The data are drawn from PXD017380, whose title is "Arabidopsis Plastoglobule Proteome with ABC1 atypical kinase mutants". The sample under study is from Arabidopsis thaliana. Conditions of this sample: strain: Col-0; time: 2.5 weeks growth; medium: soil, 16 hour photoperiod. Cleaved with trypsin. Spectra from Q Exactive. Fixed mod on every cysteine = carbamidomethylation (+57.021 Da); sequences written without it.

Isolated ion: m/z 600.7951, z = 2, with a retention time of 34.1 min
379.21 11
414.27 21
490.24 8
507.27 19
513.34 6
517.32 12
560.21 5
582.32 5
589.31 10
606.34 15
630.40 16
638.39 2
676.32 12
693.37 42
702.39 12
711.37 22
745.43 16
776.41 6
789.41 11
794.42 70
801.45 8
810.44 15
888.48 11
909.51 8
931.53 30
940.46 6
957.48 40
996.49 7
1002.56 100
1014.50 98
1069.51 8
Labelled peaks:
y3 379.21
y4 507.27
y5 606.34
y6 693.37
y7 794.42
y8 957.48
y9 1014.50
y4-NH3 490.24
y5-NH3 589.31
y7-H2O 776.41
y8-NH3 940.46
y9-H2O 996.49
Likeliest peptide: WGYTSVQGFR - near certain
Modified residues: none
Monoisotopic mass: 1199.5724 Da
Matched intensity: 51%
Backbone bonds with an ion: 7 of 9
Order taken from the database: G8-R10